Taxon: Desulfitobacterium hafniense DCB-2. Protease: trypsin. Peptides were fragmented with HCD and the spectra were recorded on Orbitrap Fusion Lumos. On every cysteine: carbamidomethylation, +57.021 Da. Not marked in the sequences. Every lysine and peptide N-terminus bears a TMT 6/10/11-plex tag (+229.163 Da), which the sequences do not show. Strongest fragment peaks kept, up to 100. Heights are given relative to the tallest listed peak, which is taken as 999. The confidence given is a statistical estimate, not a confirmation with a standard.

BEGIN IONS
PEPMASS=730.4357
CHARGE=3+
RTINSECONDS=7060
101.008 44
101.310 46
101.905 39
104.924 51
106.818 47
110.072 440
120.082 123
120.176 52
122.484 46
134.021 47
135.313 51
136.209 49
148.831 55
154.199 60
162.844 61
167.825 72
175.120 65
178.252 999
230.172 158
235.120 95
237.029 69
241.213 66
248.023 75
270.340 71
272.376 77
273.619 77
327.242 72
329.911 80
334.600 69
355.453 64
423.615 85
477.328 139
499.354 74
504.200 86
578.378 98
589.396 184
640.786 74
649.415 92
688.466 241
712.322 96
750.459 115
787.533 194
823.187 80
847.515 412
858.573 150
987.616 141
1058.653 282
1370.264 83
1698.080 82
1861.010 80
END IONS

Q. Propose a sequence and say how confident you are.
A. VFLVVAEAFHPTATTK, 99%

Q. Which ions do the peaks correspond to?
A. 110.072 H immonium; 847.515 y6; 1058.653 b8; 688.466 b4; 787.533 b5; 589.396 b3; 230.172 cleaved tag; 858.573 b6; 987.616 b7; 477.328 y2; 120.082 F immonium; 750.459 y5; 578.378 y3; 235.120 internal HP; 649.415 y4

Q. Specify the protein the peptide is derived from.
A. Nitrate reductase (napA, B8G227), residues 477 to 492.

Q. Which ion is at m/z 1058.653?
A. Peak at m/z 1058.653, assigned b8: the first 8 residues (VFLVVAEA), charge 1+.

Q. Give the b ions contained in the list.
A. b3, b4, b5, b6, b7 and b8.

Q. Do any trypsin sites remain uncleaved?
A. No missed sites.